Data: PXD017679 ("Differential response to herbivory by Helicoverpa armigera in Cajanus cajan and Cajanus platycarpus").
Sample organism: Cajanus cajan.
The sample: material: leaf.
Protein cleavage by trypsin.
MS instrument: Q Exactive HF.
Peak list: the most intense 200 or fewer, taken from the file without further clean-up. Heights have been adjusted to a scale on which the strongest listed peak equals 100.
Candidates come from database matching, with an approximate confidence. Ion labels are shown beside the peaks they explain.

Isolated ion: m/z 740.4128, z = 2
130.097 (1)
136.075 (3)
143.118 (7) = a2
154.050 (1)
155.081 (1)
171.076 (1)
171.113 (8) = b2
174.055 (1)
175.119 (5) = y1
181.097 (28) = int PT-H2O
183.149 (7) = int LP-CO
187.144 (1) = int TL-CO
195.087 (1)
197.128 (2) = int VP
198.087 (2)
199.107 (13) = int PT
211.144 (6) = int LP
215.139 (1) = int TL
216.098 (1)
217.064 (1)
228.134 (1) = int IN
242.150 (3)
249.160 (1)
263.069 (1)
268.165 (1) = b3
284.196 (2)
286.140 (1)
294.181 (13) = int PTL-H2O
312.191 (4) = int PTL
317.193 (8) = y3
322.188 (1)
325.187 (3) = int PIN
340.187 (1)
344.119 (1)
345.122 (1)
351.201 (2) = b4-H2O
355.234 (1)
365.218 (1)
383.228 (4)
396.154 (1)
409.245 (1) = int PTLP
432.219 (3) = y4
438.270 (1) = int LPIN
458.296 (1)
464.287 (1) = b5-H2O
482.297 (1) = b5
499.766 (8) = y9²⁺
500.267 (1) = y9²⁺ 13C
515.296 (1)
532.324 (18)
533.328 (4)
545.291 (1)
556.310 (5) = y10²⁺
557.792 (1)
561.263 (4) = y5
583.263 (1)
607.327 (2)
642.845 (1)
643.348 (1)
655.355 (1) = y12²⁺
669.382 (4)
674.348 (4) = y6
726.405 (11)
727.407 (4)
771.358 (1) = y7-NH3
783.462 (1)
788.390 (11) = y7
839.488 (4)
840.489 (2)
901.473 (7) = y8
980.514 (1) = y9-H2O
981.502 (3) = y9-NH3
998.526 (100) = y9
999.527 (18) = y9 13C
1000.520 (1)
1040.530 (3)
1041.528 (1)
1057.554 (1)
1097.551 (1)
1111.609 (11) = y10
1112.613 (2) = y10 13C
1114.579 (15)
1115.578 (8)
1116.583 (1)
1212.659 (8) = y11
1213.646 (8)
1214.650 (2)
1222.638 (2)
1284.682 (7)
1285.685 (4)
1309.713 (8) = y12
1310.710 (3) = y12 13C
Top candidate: AVPTLPINLEDAAR (confident)
Elemental formula: C65H110N18O21
Backbone bonds with an ion: 11 of 13
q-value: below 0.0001
Observed mass: 1478.811 Da